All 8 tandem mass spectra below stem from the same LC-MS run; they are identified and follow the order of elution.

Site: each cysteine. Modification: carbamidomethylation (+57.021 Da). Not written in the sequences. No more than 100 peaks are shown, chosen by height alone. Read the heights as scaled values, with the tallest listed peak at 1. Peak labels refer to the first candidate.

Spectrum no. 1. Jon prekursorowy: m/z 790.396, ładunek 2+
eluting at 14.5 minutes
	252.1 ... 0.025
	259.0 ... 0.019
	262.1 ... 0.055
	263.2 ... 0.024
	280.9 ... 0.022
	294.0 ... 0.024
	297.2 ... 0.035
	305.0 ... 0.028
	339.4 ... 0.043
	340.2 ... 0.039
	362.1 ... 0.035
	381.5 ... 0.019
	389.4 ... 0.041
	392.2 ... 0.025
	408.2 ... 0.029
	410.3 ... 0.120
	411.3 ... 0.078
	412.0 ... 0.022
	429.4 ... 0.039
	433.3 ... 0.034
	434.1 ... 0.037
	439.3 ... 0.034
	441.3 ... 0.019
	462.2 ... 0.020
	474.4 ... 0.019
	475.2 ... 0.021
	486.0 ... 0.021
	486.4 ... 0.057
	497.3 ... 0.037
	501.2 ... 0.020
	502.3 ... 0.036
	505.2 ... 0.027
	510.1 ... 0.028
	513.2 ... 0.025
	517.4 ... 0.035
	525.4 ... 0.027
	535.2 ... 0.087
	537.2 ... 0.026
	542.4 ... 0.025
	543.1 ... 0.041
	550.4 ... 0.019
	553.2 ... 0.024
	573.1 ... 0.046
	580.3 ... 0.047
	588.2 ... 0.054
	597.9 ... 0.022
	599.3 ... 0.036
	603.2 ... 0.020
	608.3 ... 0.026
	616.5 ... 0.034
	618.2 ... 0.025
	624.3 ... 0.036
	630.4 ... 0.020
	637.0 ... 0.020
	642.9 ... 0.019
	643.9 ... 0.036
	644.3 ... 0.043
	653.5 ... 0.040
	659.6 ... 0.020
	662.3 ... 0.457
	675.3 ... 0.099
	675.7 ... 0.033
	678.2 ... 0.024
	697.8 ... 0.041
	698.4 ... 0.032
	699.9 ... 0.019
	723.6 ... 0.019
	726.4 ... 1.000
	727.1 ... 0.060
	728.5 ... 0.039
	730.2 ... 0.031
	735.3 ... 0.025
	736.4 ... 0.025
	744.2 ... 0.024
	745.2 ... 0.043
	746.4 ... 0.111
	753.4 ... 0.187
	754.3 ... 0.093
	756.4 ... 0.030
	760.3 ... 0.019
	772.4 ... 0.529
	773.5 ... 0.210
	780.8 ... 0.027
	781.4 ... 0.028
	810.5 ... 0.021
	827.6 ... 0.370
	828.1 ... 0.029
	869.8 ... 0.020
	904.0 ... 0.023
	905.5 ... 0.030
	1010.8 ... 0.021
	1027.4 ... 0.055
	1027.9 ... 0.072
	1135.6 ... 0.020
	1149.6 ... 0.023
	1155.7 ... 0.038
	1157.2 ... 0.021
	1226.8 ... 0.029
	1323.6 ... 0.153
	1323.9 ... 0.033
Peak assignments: y4 (474.4); y6 +GG (588.2); y9 +PAA (827.6); y11 +AE (1027.4); y13 +GA (1155.7); y15 +PA (1323.6); y15 2+ (662.3); b8 (553.2); b9 +A (624.3); b10 +E (753.4); b8-H2O (535.2); b10-H2O (735.3); a8 (525.4); b10 isotope (754.3)
Best hit: GGAAPAGAAEPAAGGGNKR (very strong, 98%)
Modified residues: none
Neutral mass: 1578.777 Da

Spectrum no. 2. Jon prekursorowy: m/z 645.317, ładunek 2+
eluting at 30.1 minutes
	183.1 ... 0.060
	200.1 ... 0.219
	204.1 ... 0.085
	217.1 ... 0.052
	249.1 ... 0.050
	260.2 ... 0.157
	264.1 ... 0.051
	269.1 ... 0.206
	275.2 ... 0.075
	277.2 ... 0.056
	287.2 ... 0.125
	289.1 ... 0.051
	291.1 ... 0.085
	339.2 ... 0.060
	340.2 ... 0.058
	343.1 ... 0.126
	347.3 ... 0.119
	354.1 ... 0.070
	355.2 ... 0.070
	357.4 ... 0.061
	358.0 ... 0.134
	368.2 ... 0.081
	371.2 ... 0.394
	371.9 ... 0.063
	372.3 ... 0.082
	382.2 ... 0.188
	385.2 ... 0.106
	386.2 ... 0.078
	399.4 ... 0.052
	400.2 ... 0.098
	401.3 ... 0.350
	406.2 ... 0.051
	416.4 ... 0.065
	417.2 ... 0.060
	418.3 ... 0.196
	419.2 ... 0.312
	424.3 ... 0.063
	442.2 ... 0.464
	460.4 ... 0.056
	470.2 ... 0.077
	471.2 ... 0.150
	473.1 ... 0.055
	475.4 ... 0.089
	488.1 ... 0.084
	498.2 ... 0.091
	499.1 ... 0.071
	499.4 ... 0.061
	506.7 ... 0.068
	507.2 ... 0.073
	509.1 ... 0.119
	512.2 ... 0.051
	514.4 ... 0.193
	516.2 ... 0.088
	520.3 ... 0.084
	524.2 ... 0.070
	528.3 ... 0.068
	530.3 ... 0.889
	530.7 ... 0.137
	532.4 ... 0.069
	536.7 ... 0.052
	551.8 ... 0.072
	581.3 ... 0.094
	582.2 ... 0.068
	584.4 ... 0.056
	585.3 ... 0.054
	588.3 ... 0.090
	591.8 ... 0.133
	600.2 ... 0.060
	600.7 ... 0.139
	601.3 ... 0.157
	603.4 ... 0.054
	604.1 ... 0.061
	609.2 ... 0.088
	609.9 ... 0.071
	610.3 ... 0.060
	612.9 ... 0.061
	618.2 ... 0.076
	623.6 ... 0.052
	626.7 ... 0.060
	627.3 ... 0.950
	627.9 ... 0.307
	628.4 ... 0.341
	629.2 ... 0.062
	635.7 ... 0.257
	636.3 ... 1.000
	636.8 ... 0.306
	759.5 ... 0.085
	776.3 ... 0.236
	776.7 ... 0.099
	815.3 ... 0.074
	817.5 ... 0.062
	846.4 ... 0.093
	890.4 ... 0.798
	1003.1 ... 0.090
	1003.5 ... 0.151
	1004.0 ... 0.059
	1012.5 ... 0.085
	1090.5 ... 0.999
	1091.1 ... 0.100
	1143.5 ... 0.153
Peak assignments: y2 +IK (260.2); y3 +S (347.3); y4 +Q (475.4); y7 +GDE (776.3); y8 +N (890.4); y9 +I (1003.5); y10 +S (1090.5); y11 2+ +Q (609.9); b2 +AQ (200.1); b3 +S (287.2); b4 +I (400.2); b5 +N (514.4); b8 +GDE (815.3); b11 +QSI (1143.5); b2-NH3 (183.1); b3-H2O (269.1); b4-H2O (382.2); b10-H2O (1012.5); p-H2O 2+ (636.3)
Best hit: AQSINGDEQSIK (very strong, 99%)
Modified residues: none
Neutral mass: 1288.619 Da

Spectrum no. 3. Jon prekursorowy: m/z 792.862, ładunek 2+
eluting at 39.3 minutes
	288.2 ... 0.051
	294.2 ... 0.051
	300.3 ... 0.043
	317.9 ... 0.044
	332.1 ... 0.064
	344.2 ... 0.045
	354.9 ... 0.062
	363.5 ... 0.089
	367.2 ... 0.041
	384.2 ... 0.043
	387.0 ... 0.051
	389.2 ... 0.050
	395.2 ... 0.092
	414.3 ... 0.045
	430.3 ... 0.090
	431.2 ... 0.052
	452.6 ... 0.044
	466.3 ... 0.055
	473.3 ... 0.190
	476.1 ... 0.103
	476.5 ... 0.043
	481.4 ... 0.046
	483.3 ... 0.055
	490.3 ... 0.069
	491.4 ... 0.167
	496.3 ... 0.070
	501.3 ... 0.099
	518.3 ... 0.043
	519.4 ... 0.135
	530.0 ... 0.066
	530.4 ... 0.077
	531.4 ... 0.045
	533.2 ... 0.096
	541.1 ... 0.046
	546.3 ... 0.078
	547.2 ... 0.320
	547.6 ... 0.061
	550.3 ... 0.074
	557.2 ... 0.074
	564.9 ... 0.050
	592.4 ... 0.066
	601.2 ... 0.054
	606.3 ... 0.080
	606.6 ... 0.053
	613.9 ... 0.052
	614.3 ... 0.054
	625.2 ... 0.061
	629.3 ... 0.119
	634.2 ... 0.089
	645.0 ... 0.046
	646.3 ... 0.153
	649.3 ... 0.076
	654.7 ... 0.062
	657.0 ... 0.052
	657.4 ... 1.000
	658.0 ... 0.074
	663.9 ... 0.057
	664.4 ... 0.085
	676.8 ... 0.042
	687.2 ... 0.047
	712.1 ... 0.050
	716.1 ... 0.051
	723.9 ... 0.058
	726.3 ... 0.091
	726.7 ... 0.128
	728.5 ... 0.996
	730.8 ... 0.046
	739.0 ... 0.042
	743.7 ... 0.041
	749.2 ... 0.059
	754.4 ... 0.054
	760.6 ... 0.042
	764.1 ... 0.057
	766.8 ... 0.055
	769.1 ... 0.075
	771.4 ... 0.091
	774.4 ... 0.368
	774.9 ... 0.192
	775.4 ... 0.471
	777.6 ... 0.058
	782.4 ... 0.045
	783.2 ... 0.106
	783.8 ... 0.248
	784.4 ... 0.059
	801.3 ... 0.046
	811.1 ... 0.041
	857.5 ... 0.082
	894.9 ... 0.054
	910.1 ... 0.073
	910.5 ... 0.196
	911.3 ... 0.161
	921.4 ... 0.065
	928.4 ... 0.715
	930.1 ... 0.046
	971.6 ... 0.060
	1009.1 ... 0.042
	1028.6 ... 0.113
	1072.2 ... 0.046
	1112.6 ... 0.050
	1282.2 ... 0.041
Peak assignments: y5 (473.3); y7 +PS (657.4); y9 +TV (857.5); y10 +N (971.6); y11 +G (1028.6); b6 (557.2); b7 +G (614.3); b8 +N (728.5); b10 +TV (928.4); b12 +PS (1112.6); b10-H2O (910.5); p-H2O 2+ (783.8)
Best hit: DSDPAAGNTVPSPGGSR (strong, 90%)
Modified residues: none
Neutral mass: 1583.709 Da

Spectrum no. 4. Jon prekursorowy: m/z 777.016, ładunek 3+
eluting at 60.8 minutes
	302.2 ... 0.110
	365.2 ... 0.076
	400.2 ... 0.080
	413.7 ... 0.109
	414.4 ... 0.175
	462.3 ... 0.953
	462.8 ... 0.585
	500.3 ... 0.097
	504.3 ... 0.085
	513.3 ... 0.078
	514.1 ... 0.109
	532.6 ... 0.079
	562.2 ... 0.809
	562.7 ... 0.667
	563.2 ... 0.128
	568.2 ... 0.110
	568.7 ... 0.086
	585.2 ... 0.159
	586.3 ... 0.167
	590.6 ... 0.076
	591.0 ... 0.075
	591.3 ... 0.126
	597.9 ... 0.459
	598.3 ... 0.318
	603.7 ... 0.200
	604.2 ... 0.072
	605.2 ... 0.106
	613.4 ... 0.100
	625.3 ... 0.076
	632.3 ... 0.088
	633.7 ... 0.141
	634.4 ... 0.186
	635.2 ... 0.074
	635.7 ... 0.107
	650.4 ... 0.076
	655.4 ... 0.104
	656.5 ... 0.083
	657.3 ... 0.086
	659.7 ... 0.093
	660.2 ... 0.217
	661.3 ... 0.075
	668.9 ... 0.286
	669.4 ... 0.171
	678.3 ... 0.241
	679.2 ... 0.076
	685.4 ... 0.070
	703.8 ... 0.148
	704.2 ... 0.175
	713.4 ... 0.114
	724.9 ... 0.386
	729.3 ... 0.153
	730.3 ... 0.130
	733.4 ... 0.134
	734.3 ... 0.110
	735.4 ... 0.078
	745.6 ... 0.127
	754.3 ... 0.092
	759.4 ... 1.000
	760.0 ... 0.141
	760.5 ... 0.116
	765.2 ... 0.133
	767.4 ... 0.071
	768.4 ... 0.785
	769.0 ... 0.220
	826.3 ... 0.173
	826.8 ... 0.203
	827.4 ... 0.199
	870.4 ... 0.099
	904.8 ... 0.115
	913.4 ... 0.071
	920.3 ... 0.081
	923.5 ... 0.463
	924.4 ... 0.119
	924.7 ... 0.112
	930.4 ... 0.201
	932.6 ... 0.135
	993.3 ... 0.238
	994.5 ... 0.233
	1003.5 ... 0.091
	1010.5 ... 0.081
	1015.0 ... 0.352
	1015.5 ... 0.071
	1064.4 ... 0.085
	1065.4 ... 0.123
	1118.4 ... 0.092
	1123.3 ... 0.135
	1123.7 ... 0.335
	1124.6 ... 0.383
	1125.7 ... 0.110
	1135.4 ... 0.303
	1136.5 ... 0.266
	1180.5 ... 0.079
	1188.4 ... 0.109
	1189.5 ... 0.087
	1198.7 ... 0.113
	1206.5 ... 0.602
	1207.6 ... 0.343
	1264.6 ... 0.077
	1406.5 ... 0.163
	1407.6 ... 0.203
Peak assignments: y4 (414.4); y6 +SM (632.3); y7 +P (729.3); y7 2+ (365.2); y9 +PP (923.5); y9 2+ (462.3); y10 +S (1010.5); y11 +P[Oxidation] (1123.7); y11 2+ (562.2); y12 2+ +A (597.9); y13 2+ +A (633.7); y14 2+ +A (668.9); y19 2+ (913.4); b3 +SDV (302.2); b5 +SD (504.3); b6 +S (591.3); b7 +S (678.3); b10 +PAM[Oxidation] (993.3); b12 +AA (1135.4); b12 2+ (568.2); b13 +A (1206.5); b13 2+ (603.7); b15 +P[Oxidation]S (1406.5); b15 2+ (703.8); a7 (650.4); y8 or y17 2+ (826.3); b11 or y22 2+ (1064.4); b7 isotope (679.2); y9 isotope (924.4); b12 isotope (1136.5); b13 isotope (1207.6)
Best hit: SDVSDSSPAM[Oxidation]AAAP[Oxidation]SPPPSMPAAR (very strong, 99%)
Modified residues: oxidation on M10 and oxidation on P14
Neutral mass: 2328.026 Da

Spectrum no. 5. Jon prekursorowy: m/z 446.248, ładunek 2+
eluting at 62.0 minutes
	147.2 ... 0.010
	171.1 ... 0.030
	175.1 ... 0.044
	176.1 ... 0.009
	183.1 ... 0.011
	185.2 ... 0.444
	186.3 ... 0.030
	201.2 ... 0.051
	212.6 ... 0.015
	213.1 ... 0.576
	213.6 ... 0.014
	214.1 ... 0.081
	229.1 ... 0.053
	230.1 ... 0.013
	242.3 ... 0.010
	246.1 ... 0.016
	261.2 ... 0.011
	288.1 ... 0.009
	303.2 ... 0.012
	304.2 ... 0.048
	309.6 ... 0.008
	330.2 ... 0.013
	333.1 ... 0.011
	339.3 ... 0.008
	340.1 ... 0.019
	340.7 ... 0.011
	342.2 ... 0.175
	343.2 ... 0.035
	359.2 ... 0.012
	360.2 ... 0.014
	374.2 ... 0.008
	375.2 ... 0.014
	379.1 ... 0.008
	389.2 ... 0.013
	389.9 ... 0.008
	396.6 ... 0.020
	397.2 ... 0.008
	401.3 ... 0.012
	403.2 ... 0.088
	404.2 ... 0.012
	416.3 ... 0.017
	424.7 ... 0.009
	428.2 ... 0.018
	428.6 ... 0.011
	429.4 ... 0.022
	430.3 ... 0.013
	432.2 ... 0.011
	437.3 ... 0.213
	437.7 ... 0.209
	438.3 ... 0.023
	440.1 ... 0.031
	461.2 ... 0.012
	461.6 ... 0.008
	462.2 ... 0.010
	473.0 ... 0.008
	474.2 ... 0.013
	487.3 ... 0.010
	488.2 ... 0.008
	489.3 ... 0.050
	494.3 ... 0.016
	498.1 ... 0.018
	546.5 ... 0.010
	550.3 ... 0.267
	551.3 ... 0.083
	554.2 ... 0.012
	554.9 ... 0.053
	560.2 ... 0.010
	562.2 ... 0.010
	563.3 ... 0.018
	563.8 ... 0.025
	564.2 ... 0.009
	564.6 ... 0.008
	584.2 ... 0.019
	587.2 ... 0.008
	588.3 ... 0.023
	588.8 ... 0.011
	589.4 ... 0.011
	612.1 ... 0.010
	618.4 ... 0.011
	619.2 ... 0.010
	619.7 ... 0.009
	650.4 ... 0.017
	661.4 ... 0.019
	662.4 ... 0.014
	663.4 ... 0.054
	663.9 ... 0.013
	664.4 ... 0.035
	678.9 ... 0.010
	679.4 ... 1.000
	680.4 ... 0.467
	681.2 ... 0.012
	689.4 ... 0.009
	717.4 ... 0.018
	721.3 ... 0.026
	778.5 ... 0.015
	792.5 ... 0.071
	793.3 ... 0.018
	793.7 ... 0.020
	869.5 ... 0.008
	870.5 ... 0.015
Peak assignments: y1 +R (175.1); y2 +E (304.2); y3 +V (403.2); y4 +F (550.3); y5 +E (679.4); y6 +L (792.5); b2 +VL (213.1); b3 +E (342.2); b4 +F (489.3); b5 +V (588.3); a2 (185.2); p-H2O 2+ (437.3); y3 isotope (404.2); y4 isotope (551.3); y5 isotope (680.4); y6 isotope (793.3)
Best hit: VLEFVER (strong, 95%)
Modified residues: none
Neutral mass: 890.481 Da

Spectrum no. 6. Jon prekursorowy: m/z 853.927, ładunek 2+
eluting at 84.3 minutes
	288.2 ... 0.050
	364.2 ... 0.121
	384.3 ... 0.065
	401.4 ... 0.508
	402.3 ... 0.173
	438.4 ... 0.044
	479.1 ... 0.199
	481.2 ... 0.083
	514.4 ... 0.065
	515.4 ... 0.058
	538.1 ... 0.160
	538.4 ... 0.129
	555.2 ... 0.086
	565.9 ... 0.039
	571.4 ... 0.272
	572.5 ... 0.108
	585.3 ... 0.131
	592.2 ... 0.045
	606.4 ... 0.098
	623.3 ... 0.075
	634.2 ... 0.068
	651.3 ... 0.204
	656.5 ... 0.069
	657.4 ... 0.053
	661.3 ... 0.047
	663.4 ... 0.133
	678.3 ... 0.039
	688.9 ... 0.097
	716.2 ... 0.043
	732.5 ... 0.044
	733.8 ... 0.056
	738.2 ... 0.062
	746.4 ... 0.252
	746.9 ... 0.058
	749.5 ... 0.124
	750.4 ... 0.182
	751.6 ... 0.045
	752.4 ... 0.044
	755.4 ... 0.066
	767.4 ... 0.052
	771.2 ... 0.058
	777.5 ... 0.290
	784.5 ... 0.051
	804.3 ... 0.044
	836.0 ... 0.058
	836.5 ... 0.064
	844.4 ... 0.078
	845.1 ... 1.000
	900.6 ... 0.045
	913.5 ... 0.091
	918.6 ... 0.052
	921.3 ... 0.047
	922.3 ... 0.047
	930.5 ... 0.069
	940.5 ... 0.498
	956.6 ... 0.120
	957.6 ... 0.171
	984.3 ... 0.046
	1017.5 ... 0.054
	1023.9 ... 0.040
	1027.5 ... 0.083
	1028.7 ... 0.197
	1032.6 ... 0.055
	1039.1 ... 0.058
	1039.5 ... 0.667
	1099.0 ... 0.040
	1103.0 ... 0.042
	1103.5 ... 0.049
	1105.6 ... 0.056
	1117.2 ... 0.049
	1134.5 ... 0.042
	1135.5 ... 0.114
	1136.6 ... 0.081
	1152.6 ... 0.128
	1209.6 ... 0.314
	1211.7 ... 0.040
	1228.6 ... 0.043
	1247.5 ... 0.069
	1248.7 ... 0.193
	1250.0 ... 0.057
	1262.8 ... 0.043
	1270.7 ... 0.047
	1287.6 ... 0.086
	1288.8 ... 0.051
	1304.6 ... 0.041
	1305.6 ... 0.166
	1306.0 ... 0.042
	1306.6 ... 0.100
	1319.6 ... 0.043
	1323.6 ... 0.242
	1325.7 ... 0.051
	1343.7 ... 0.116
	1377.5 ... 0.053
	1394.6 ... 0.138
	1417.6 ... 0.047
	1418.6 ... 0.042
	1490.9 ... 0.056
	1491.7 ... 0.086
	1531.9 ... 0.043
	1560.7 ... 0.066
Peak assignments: y3 +GCK (364.2); y4 +D (479.1); y5 +I (592.2); y6 +A (663.4); y7 +N (777.5); y8 +Y (940.5); y9 +V (1039.5); y10 +I (1152.6); y11 +G (1209.6); y12 +N (1323.6); y13 +A (1394.6); b4 (384.3); b6 +NG (555.2); b8 +IV (767.4); b9 +Y (930.5); b12 +NAI (1228.6); b13 +D (1343.7); b15 +GC (1560.7); y10-H2O (1134.5); y10-NH3 (1135.5); y12-H2O (1305.6); y13-H2O 2+ (688.9); y14-NH3 (1490.9); b5-NH3 (481.2); b6-NH3 (538.4); b7-NH3 (651.3); b8-H2O (749.5); b8-NH3 (750.4); b9-NH3 (913.5); b10-NH3 (1027.5); b12-NH3 (1211.7); b13-H2O (1325.7); p-H2O 2+ (845.1); y10-NH3 isotope (1136.6)
Best hit: QALANGIVYNAIDGCK (very strong, 99%)
Modified residues: only the fixed ones
Neutral mass: 1705.839 Da

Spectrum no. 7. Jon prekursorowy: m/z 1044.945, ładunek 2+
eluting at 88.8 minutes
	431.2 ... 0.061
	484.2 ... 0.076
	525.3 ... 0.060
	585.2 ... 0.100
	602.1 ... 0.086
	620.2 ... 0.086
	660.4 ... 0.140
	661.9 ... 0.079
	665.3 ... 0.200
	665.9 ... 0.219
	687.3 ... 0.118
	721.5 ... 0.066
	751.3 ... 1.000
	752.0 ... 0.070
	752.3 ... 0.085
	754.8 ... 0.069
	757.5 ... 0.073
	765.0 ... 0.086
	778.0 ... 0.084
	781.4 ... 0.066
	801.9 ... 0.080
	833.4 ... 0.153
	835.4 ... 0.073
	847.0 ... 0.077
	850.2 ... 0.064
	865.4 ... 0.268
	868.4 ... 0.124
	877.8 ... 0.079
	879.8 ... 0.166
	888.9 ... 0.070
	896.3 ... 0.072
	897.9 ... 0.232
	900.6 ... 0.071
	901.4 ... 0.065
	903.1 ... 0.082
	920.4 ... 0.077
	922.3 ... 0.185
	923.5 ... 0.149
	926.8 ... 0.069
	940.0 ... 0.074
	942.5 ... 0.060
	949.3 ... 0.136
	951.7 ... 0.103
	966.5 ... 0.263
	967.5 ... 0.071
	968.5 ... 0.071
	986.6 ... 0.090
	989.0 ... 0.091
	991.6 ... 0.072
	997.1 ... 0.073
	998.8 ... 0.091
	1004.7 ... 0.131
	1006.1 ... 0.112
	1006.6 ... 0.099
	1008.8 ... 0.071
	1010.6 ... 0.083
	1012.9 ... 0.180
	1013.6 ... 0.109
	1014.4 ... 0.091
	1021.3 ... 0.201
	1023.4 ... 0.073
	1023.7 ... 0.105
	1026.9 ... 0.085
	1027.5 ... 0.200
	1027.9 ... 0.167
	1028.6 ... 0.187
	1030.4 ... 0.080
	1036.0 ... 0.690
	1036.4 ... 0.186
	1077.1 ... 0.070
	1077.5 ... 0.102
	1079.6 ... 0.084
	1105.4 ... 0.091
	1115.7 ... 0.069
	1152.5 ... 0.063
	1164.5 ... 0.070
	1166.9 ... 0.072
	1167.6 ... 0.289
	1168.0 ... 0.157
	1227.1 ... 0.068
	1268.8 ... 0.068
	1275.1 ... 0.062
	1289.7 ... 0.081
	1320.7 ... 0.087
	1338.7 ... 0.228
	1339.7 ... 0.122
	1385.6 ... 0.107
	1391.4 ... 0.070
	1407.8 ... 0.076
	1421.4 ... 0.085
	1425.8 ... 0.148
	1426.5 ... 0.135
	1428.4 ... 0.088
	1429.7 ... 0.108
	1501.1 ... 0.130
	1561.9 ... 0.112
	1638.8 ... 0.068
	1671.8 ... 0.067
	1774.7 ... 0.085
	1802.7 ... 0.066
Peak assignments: y6 (751.3); y7 +N (865.4); y8 +T (966.5); y9 +I (1079.6); y12 +GEC (1425.8); y15 +ADY (1774.7); b6 (721.5); b7 +E (850.2); b11 (1338.7); b4-NH3 (484.2); b7-NH3 (833.4); b9-H2O (1105.4); b11-H2O (1320.7); p-H2O 2+ (1036.0); y8 isotope (967.5); b11 isotope (1339.7)
Best hit: QWADYGECITNPNFM[Oxidation]AR (very strong, 99%)
Modified residues: oxidation on M15
Neutral mass: 2087.875 Da

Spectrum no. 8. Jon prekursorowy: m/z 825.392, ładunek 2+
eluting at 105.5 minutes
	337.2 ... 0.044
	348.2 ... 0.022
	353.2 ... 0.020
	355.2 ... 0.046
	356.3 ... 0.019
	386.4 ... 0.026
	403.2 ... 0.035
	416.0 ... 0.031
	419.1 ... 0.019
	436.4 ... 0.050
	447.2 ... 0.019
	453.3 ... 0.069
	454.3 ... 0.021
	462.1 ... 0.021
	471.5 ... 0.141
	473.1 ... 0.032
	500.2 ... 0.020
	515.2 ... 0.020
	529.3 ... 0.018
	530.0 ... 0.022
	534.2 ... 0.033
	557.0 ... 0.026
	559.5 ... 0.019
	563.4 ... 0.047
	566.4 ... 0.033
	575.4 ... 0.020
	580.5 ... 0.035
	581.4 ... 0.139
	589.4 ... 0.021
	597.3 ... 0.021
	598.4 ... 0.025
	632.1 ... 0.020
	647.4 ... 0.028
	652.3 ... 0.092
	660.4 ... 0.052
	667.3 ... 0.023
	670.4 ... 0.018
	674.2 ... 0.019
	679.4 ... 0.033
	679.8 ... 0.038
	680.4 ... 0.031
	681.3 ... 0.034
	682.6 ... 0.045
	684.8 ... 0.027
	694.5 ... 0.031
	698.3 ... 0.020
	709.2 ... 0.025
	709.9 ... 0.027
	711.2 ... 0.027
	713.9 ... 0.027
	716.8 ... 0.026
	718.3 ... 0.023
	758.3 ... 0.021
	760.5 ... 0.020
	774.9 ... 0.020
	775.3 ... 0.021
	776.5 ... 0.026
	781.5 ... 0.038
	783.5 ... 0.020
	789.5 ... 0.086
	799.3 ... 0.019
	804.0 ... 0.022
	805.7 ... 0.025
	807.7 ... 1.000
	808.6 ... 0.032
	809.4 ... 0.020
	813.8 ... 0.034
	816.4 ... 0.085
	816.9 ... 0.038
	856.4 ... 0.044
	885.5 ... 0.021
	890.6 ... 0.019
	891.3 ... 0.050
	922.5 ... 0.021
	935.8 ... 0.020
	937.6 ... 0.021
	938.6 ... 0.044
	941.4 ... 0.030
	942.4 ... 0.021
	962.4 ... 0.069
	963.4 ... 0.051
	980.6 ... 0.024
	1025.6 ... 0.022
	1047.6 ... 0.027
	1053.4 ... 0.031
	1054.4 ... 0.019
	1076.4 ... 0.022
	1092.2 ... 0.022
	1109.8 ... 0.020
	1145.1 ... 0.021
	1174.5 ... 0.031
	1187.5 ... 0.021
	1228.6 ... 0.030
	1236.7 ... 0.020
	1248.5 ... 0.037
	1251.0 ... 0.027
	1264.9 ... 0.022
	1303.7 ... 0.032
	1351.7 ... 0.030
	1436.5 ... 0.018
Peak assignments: y4 (403.2); y5 +M (534.2); y6 +I (647.4); y7 +E (776.5); y8 +D (891.3); y9 +A (962.4); y7-H2O (758.3); b8-H2O (856.4); p-H2O 2+ (816.4); y9 isotope (963.4)
Best hit: TIAECLADEIMNAAK (strong, 90%)
Modified residues: only the fixed ones
Neutral mass: 1648.769 Da

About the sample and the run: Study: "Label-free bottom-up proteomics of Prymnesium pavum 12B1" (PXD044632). Organism(s): Prymnesium parvum. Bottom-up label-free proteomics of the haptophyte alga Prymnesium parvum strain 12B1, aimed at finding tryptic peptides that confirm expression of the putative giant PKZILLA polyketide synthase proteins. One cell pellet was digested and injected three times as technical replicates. Recorded for this sample: strain: 12B1; material: lyophilized cell pellet; extract: tryptic peptides (urea/SDS lysate). Digestion enzyme: trypsin. Mass spectrometer Orbitrap Fusion, fragmentation CID. Fragments were measured at unit resolution, so match them within 0.5 m/z.